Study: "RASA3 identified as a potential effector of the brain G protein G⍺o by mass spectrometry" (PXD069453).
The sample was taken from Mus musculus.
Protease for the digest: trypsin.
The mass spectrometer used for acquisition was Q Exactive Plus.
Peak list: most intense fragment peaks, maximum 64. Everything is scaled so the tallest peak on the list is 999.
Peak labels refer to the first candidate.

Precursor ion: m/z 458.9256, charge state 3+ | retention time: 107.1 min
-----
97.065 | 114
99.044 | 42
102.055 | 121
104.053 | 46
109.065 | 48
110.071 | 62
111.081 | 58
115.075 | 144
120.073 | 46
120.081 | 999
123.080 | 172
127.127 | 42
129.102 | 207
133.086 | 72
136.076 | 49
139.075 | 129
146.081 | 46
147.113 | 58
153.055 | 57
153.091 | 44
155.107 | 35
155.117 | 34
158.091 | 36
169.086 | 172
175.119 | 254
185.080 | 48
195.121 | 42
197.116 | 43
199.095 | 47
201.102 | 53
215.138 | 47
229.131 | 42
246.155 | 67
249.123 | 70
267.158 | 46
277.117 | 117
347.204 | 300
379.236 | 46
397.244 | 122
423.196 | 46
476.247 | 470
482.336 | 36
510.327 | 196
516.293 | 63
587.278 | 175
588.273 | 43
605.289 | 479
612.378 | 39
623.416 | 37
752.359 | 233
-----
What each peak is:
F immonium	120.081
y5	605.289
y4	476.247
y3	347.204
y1	175.119
y6	752.359
b4	510.327
y5-H2O	587.278
b3	397.244
E immonium	102.055
int(FE)	277.117
int(FE-CO)	249.123
y2	246.155
b3-H2O	379.236
y2-NH3	229.131
b5	623.416
y1-NH3	158.091
a4	482.336
Rank 1: [Delta:H(2)C(2)]-LKELIFEETAR
Conf.: 90%
Mods: an acetaldehyde adduct on the N-terminus
Precursor error: -0.4 ppm
Share of listed intensity explained: 63%
Bond coverage: 8 of 10
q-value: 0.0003
From protein: Mitogen-activated protein kinase 1 (Mapk1, P63085)
Location: 341-351
Organism: Mus musculus
Measured neutral mass: 1373.755 Da
Order not shown by the fragments: L1-E3